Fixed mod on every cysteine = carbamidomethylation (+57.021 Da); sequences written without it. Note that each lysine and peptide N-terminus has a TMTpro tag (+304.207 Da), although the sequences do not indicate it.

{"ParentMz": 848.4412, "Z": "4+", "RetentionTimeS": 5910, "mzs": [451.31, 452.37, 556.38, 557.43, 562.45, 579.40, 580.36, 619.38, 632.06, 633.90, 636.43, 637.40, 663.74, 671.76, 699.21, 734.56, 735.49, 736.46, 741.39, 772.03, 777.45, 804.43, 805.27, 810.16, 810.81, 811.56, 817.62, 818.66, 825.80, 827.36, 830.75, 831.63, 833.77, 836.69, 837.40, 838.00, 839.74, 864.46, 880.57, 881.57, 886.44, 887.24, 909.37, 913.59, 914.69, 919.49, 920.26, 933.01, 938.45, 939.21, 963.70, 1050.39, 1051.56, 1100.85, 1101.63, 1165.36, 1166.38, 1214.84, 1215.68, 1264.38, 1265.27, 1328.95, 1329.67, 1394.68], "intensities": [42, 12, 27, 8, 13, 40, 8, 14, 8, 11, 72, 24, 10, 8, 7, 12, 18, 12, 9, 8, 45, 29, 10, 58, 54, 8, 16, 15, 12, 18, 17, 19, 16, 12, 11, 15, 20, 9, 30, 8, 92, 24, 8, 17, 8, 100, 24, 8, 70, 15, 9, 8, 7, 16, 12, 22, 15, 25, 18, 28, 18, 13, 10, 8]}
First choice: VDEDSAEDTQSNDGKEVVEVGQK, firm
Monoisotopic mass: 3389.7256 Da; Bond coverage: 11 of 22; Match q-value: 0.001; Precursor neutral mass: 3389.736 Da; Order taken from the database: V1-E7, D8-Q10, N12-K15
Matched peaks:
636.43 → y3
451.31 → y1
579.40 → y2
1264.38 → b18++
1214.84 → b17++
637.40 → y3 13C
1165.36 → b16++
735.49 → y4
1100.85 → b15++
619.38 → y3-NH3
1328.95 → b19++
452.37 → y1 13C
741.39 → b11++
864.46 → y5
963.70 → y6
1394.68 → b10
580.36 → y2 13C
1050.39 → b7

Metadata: Source species: Homo sapiens. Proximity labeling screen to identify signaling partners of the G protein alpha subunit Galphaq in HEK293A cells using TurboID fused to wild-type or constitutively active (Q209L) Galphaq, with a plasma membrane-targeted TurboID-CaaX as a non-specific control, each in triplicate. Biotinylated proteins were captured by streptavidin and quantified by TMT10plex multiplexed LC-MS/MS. The sample: strain: HEK293A; material: cells; extract: streptavidin pulldown of biotinylated proteins; multiplexed conditions: Galphaq(Q209L)-TurboID, Galphaq(wild type)-TurboID, TurboID-CaaX control. Digestion of the proteins employed trypsin. The fragmentation method was CID, and the measurements were made on Orbitrap Fusion. The fragment scans are low resolution (about ±0.5 m/z).